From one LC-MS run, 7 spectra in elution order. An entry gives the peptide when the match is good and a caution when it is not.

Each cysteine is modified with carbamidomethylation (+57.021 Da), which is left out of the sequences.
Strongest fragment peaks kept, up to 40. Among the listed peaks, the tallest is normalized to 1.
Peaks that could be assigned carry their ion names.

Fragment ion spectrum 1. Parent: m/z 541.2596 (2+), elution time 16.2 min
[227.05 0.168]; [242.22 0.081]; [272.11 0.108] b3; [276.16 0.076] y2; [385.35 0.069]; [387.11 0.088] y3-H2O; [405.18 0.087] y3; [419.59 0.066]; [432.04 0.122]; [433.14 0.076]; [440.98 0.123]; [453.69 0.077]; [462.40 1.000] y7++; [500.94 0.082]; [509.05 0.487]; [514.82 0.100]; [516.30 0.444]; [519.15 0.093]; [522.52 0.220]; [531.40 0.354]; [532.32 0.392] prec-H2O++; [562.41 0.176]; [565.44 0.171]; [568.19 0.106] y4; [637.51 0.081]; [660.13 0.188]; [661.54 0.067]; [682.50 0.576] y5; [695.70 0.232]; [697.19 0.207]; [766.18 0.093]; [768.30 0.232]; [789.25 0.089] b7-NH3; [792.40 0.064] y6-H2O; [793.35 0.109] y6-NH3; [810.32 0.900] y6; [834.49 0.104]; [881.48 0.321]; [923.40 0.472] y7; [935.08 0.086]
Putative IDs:
1) SAIQNYEEK 0.99
Mods: none; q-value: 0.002; Residues whose order the peaks leave open: S1-A2, E8-K9

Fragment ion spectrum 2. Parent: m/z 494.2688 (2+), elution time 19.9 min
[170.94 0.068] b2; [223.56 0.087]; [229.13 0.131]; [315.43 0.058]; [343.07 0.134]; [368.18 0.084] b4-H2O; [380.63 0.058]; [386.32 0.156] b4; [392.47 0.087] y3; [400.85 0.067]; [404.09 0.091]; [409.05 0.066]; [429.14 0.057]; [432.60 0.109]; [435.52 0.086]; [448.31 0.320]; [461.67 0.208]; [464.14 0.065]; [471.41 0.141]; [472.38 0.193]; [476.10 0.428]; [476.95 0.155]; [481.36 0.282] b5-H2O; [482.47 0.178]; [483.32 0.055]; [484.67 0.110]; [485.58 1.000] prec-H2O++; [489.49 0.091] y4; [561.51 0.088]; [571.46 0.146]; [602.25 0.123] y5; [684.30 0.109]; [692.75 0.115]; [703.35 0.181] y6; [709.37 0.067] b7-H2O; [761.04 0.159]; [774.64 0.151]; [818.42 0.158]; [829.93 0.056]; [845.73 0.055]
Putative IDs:
1) LGNTLPMNK 0.90
Mods: none; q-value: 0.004; Residues whose order the peaks leave open: L1-G2, M7-K9

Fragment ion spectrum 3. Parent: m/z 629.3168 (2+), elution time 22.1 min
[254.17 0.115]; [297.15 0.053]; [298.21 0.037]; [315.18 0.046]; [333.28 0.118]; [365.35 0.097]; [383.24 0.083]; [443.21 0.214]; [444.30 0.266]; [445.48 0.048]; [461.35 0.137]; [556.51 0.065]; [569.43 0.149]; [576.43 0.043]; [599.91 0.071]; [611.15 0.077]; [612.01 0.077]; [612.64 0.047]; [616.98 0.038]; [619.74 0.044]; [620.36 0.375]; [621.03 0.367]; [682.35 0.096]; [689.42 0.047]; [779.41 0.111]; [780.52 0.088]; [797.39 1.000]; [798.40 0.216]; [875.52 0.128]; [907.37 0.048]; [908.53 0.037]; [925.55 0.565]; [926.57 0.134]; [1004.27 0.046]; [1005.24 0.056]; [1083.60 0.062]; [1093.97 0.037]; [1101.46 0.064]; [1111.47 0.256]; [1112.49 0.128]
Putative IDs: no reliable match

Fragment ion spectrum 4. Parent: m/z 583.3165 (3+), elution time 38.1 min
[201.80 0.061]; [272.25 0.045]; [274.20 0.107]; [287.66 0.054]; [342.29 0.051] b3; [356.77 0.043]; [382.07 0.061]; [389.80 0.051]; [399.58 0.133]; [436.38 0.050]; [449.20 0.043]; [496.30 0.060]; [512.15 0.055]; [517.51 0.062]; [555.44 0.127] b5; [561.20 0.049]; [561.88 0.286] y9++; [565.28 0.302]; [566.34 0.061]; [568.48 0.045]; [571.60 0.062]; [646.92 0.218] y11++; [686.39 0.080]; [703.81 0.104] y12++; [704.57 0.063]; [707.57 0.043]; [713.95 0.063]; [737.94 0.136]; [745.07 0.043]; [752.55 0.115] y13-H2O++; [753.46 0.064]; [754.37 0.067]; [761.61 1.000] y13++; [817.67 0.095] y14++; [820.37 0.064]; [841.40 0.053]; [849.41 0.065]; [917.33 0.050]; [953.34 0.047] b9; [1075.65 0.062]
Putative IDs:
1) LLDNVADVIYEIKDK 0.90
Mods: none; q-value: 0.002; Residues whose order the peaks leave open: D7-I9, Y10-K15

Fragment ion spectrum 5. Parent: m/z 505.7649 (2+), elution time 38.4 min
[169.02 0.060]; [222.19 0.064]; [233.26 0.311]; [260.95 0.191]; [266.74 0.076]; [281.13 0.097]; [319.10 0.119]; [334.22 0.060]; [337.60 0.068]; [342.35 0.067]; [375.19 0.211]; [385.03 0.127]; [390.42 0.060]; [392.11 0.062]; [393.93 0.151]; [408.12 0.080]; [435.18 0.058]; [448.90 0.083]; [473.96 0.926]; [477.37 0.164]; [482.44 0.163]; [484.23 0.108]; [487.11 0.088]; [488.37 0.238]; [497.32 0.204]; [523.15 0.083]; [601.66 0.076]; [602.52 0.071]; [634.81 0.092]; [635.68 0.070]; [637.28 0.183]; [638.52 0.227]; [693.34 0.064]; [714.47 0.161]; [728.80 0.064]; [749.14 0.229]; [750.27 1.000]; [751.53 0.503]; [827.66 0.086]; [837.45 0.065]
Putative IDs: no confident match

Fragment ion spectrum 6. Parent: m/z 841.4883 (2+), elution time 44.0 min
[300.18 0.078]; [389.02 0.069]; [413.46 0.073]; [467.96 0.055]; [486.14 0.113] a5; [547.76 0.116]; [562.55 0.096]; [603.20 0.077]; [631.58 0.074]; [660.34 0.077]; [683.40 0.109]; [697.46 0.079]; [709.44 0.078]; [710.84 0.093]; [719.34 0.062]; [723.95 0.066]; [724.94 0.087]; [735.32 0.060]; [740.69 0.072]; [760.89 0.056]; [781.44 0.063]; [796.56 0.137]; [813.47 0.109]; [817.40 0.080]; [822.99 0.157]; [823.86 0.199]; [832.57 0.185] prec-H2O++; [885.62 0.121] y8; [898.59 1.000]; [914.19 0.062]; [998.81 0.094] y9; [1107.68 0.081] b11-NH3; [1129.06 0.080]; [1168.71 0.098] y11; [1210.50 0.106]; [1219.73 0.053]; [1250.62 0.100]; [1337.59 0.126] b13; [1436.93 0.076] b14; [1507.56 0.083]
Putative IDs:
1) ALTDLGILNNVNVVAR 0.75

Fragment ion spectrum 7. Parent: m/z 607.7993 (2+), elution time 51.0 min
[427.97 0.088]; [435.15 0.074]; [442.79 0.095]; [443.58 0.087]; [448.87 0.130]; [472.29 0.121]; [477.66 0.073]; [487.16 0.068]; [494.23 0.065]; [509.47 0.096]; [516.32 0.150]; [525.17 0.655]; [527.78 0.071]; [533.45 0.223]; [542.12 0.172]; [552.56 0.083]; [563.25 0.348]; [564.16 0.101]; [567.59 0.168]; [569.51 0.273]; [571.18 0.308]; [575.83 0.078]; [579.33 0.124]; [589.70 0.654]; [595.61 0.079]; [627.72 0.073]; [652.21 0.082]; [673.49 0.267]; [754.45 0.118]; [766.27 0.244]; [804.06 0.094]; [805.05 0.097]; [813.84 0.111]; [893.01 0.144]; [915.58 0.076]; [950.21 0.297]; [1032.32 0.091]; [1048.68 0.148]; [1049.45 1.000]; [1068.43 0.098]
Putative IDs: no peptide assigned

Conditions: Species listed for the study: Acetobacterium wieringae and Anaerotignum neopropionicum DSM 3847. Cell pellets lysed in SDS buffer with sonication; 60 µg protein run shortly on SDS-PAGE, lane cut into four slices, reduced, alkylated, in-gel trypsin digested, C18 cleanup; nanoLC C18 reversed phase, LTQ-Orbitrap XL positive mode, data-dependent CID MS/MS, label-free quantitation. Recorded for this sample: strain: Acetobacterium wieringae strain JM + Anaerotignum neopropionicum DSM 3847; material: cell pellet; treatment: carbon monoxide with 20 mM acetate; medium: basal medium with 1 mM formate, 0.1 g/L yeast extract, 20 mM acetate, CO/N2/CO2 (50:30:20) headspace; time: day 15; extract: SDS lysate, in-gel trypsin digest; fraction: gel slice 3. The protease here was trypsin. Fragmentation = CID. Fragments were measured at unit resolution, so match them within 0.5 m/z.